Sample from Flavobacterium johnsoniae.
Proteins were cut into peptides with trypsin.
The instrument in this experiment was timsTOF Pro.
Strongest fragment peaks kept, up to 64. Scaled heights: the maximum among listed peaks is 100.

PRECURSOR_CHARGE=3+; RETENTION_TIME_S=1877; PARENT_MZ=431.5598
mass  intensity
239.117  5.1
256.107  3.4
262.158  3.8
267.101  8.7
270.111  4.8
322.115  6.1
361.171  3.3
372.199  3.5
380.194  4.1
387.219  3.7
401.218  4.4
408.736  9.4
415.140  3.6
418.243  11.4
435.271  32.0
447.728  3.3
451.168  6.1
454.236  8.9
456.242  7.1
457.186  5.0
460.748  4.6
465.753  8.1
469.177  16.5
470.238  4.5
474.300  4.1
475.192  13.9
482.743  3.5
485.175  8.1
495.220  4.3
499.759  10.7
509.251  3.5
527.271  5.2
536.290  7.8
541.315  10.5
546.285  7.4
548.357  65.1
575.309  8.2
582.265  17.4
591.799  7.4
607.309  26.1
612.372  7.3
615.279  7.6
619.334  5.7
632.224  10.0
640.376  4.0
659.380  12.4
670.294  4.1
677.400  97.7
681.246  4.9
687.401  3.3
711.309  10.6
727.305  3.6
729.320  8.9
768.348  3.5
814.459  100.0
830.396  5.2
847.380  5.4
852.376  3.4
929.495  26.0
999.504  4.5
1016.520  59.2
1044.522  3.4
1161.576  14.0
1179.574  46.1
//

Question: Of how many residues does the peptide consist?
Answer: It has 10 residues.

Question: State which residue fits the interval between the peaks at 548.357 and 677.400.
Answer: Difference 129.043, in line with glutamate (E) (residue mass 129.043).

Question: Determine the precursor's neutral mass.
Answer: The expression (m/z − 1.00728) × 3 evaluates to 1291.658 Da.

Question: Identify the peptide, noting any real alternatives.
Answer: LYSDHEIFLR
P(correct): 99%

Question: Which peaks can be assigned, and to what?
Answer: internal-HEI 380.194; y3-NH3 418.243; y3 435.271; y7-H2O++ 456.242; internal-DHEI 495.220; y8-H2O++ 499.759; y4 548.357; y5 677.400; b6-H2O 727.305; y6 814.459; y7 929.495; y8 1016.520; y9-H2O 1161.576; y9 1179.574

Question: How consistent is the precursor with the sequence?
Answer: Theoretical m/z = 431.5593, thus error = +1.1 ppm.

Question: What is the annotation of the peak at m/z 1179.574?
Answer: The ion y9 accounts for m/z 1179.574: the last 9 residues (YSDHEIFLR), charge 1+.

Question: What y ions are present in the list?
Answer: y3, y4, y5, y6, y7, y8 and y9.

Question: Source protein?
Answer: Molecular chaperone HtpG (SAMN05444388_103243, A0A1M5KWR6), residues 21 to 30 (shared; other genes: 1).